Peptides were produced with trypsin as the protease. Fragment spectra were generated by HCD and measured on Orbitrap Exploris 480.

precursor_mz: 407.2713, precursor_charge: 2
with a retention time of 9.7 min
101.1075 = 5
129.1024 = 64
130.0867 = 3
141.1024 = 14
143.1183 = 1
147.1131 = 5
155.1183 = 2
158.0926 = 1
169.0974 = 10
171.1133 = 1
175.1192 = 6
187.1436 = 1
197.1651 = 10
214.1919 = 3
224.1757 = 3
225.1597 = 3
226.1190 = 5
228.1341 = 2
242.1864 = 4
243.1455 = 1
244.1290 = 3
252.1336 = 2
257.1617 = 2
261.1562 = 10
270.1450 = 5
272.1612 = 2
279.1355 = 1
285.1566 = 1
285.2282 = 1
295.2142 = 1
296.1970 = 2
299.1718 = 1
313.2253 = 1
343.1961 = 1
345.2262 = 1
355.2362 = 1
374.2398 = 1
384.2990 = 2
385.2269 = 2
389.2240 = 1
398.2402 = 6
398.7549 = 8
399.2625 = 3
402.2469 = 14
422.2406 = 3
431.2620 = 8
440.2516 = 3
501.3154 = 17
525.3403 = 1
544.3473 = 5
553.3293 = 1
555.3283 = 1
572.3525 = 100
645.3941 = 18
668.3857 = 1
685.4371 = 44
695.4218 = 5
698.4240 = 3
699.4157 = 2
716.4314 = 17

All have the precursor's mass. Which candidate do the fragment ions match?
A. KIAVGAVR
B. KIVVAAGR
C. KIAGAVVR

(A)

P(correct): 99%
Interpreted peaks: {"y6": 572.3525, "y7": 685.4371, "y5": 501.3154, "y4": 402.2469, "precursor-NH3^2": 398.7549, "y1": 175.1192, "a1": 101.1075, "b2": 242.1864, "b2-H2O": 224.1757, "a2": 214.1919, "b2-NH3": 225.1597, "y2-NH3": 257.1617, "b3-NH3": 296.1970, "int AVG": 228.1341, "y6-NH3": 555.3283, "int AVGA": 299.1718, "int AV-CO": 143.1183, "b3": 313.2253, "a3": 285.2282, "y3": 345.2262, "int AV": 171.1133, "y1-NH3": 158.0926, "b3-H2O": 295.2142}